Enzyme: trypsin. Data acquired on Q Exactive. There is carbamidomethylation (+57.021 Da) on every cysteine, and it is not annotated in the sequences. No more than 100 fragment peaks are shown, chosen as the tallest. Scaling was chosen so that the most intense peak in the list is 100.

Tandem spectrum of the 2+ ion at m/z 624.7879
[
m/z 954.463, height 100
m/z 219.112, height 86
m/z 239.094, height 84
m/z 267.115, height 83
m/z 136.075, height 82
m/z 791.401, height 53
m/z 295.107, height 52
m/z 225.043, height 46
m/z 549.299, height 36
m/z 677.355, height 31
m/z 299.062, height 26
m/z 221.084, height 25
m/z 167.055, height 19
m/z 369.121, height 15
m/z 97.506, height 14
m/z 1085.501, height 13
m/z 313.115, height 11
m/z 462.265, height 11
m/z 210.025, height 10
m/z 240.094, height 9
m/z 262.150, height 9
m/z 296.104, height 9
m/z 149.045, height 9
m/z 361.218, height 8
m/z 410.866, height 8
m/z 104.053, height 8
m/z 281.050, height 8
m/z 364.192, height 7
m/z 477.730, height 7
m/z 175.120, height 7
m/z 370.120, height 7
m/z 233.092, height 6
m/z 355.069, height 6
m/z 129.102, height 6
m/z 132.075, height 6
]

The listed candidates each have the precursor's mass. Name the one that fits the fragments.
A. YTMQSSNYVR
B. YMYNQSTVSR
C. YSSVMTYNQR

(B)
Tally of matched b and y ions: 2 for A, 11 for B and 2 for C.

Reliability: firm, 99%
Assigned peaks:
175.120,y1
262.150,y2
361.218,y3
462.265,y4
549.299,y5
677.355,y6
791.401,y7
954.463,y8
477.730,y8(2+)
1085.501,y9
295.107,b2
267.115,a2
104.053,imm M
136.075,imm Y